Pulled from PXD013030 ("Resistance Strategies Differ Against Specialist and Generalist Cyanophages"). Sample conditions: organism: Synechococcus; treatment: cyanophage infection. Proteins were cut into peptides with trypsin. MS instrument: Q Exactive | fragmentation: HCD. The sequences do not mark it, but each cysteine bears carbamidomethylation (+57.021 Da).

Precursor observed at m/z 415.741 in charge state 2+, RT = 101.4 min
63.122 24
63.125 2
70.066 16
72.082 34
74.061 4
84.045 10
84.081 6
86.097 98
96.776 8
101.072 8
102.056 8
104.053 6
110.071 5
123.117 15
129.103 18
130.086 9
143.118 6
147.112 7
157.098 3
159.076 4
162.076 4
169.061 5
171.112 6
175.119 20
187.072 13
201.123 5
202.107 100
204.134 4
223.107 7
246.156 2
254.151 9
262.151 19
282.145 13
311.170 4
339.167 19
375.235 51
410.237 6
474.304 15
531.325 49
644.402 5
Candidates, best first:
#1 EGIGVISR (99%)
Modifications: none
Elemental formula: C35H63N11O12
Bond coverage: 6 of 7
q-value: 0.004
Termini: one end was not made by the enzyme
Stretches of unproven order: E1-G2
Peak labels:
63.122 24 none
63.125 2 none
70.066 16 none
72.082 34 immonium V
74.061 4 none
84.045 10 immonium E-H2O
84.081 6 none
86.097 98 immonium L/I
96.776 8 none
101.072 8 none
102.056 8 a1
104.053 6 none
110.071 5 none
123.117 15 none
129.103 18 int. GV-CO
130.086 9 none
143.118 6 int. GI-CO
147.112 7 none
157.098 3 int. GV
159.076 4 a2
162.076 4 none
169.061 5 b2-H2O
171.112 6 int. GI
175.119 20 y1
187.072 13 b2
201.123 5 int. IS
202.107 100 none
204.134 4 none
223.107 7 none
246.156 2 none
254.151 9 none
262.151 19 y2
282.145 13 b3-H2O
311.170 4 none
339.167 19 b4-H2O
375.235 51 y3
410.237 6 none
474.304 15 y4
531.325 49 y5
644.402 5 none